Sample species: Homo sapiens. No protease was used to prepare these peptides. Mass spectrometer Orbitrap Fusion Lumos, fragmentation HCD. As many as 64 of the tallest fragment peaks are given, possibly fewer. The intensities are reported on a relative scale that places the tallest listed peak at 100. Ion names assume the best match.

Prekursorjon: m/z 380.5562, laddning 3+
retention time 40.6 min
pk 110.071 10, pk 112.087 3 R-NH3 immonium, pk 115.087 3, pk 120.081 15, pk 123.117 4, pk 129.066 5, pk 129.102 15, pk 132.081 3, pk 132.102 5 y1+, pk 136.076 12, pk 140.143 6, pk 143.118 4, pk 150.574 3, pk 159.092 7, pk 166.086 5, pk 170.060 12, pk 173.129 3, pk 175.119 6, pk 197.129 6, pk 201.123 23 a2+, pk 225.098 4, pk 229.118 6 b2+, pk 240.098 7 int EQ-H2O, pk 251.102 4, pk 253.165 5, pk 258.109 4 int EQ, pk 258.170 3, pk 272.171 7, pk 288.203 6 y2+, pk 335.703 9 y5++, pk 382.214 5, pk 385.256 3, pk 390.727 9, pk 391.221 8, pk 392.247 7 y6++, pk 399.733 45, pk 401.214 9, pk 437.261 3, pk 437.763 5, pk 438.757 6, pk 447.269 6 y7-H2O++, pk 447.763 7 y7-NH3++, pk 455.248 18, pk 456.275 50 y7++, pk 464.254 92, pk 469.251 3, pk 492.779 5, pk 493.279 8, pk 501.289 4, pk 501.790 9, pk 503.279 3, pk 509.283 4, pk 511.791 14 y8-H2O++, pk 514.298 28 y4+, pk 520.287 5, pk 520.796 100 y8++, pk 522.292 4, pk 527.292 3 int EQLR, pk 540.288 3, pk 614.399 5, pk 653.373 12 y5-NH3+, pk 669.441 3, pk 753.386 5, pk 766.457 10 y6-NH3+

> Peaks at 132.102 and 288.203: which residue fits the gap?
Delta = 156.101; match: arginine (R) (residue mass 156.101).

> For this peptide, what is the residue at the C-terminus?
Leucine or isoleucine (L/I)

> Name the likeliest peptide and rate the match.
VEQLRPERL 99%

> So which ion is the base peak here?
m/z 520.796 = y8++; the last 8 residues (EQLRPERL), charge 2+.